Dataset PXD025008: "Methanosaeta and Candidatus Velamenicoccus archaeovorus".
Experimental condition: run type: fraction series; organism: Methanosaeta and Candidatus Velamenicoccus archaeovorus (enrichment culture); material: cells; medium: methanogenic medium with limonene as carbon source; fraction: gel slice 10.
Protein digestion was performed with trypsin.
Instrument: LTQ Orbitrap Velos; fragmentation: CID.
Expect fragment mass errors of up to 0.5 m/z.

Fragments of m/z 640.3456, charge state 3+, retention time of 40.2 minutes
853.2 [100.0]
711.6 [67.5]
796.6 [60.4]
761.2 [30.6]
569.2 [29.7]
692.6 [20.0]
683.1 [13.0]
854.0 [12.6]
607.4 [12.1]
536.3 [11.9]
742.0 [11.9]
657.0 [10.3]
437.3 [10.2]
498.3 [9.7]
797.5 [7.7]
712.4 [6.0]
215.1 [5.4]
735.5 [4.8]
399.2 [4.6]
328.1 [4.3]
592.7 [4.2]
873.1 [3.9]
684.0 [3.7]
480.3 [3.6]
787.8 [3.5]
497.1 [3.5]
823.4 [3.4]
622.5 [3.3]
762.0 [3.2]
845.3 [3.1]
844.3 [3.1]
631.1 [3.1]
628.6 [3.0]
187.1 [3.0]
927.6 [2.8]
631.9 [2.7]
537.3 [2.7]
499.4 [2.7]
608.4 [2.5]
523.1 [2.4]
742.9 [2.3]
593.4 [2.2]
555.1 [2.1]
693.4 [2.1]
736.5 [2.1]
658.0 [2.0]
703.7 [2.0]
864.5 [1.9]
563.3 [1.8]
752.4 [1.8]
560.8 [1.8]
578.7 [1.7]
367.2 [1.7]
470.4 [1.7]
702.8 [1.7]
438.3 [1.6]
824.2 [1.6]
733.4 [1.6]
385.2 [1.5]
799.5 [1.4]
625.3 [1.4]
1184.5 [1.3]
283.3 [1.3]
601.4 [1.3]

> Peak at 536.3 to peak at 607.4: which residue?
The spacing of 71.1 matches alanine (A), whose residue mass is 71.0.

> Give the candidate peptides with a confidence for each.
1. TLIAVGDEQKEQAVYVR	very high

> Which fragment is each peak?
a2	187.1
b2	215.1
b3	328.1
b4	399.2
y3	437.3
y3 isotope	438.3
b5-H2O	480.3
b5	498.3
b5 isotope	499.4
y4	536.3
y15+++	569.2
b11++	592.7
y5	607.4
y5 isotope	608.4
b12++	657.0
y11++	683.1
b13++	692.6
y12++	711.6
y6	735.5
y6 isotope	736.5
b14++	742.0
y13++	761.2
y14++	796.6
b8	799.5
b15++	823.4
y15++	853.2
y7	864.5
b16++	873.1
b9	927.6

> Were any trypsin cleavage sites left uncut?
1, after K10.

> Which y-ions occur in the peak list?
y3, y4, y5, y6, y7, y11, y12, y13, y14 and y15.